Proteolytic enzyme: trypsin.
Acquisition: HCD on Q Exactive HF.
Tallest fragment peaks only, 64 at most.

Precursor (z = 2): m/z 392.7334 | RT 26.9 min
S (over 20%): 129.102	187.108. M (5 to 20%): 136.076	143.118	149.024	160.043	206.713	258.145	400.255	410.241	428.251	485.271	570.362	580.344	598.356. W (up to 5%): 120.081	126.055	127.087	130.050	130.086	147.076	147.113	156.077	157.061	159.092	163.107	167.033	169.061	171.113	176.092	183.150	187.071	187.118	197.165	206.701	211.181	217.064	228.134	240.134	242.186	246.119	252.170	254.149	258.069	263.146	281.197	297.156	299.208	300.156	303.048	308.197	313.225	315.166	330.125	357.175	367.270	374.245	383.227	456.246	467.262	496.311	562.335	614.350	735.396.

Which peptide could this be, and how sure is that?
GLKEGIPA
Confidence in the match: 95%

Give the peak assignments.
* 143.118 = a2
* 169.061 = EG-H2O internal
* 171.113 = b2
* 187.071 = EG internal
* 187.108 = y2
* 240.134 = KE-H2O internal
* 242.186 = LK internal
* 258.145 = KE internal
* 281.197 = b3-H2O
* 297.156 = KEG-H2O internal
* 299.208 = b3
* 300.156 = EGI internal
* 315.166 = KEG internal
* 400.255 = a4
* 410.241 = b4-H2O
* 428.251 = b4
* 467.262 = b5-H2O
* 485.271 = b5
* 570.362 = a6
* 580.344 = b6-H2O
* 598.356 = b6
* 614.350 = y6

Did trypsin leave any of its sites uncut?
Missed cleavage count: 1; located after K3.

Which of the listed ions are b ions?
b2, b3, b4, b5 and b6.